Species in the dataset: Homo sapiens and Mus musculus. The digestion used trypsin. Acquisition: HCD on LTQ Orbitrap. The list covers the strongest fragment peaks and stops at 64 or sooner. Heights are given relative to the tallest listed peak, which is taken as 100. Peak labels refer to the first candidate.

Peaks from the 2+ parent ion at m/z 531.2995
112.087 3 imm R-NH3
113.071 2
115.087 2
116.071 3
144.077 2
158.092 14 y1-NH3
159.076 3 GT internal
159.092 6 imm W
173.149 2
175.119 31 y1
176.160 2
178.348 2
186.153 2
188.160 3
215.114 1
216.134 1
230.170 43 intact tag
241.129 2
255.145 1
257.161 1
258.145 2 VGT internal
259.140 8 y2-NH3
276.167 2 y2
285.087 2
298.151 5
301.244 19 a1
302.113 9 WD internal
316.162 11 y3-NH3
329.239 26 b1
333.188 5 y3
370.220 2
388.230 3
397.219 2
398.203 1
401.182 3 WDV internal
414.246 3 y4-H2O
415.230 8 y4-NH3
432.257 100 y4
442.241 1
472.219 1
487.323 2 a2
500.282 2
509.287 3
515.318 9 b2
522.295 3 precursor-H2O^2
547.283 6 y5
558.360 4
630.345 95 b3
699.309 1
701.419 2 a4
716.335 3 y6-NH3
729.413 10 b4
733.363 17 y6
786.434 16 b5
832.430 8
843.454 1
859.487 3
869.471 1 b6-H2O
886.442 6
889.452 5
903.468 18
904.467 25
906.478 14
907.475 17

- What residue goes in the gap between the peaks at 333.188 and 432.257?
  Gap of 99.069 observed, consistent with residue mass 99.068 for valine (V).

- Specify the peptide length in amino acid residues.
  7 residues.

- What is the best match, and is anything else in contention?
  (+229.16)-VWDVGTR
How sure: 99%
Competing matches: none

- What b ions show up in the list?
  b1, b2, b3, b4 and b5.